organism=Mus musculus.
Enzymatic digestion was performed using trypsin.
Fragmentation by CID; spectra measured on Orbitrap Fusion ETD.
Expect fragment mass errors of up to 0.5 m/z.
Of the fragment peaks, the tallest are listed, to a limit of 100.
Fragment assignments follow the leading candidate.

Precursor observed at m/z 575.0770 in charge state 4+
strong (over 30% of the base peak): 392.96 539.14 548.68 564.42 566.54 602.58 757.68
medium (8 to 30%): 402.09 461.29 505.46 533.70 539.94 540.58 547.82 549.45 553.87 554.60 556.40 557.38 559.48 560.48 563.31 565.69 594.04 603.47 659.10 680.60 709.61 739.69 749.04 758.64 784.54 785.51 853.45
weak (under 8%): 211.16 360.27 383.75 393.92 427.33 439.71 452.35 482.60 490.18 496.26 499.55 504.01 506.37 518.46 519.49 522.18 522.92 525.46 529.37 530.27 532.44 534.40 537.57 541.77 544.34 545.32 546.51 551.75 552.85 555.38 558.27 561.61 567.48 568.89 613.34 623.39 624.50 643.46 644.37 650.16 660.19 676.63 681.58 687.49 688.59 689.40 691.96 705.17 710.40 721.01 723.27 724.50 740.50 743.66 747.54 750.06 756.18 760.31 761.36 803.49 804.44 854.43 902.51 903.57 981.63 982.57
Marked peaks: 360.27 [y(3)], 461.29 [y(4)], 687.49 [y(6)], 784.54 [y(7)], 392.96 [y(7)++], 553.87 [y(10)++], 602.58 [y(11)++], 402.09 [y(11)+++], 659.10 [y(12)++], 709.61 [y(19)+++], 623.39 [b(5)], 853.45 [b(7)], 981.63 [b(8)], 547.82 [b(9)++], 757.68 [b(13)++], 505.46 [b(13)+++], 556.40 [y(5)-H2O], 557.38 [y(5)-NH3], 558.27 [y(5)-NH3 isotope], 785.51 [y(7) isotope], 854.43 [b(7) isotope], 982.57 [b(8) isotope]
Assignment: [+43.0058]-QVRPVTEKLPANHPLLTGQR
ID confidence: fairly high, 85%
PTMs: carbamylation on the N-terminus
Bonds covered: 10 of 19
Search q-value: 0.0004
Precursor neutral mass: 2296.279 Da
Order not fixed by the main ion series: V2-V5, T6-E7, A11-H13, G18-R20